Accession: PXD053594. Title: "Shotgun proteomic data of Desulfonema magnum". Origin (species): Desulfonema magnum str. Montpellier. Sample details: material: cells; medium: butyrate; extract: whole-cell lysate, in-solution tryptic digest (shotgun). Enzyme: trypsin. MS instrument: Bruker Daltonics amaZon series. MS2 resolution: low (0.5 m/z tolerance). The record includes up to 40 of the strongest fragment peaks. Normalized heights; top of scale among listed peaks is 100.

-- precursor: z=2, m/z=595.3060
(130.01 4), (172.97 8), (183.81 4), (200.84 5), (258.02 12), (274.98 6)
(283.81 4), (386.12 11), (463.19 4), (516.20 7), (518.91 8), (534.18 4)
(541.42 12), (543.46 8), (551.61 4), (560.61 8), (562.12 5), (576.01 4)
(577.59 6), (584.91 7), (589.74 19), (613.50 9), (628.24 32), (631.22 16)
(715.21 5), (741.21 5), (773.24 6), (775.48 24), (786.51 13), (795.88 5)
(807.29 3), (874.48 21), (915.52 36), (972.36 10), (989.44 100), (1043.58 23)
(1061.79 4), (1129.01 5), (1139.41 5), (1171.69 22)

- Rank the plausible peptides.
  1. SLDVFSHEQK (prob. 99%)

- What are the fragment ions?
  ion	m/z
y4	541.42
y5	628.24
y6	775.48
y7	874.48
y8	989.44
b7	786.51
b8	915.52
b9	1043.58
y1-NH3	130.01
y3-H2O	386.12
y8-NH3	972.36
b6-H2O	631.22
a2	172.97

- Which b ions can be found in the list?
  b7, b8 and b9.

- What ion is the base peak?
  Identity of m/z 989.44: y8 - the last 8 residues (DVFSHEQK), charge 1+.

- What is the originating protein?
  Uncharacterized protein (dnm_047790, A0A975BND6), residues 115 to 124.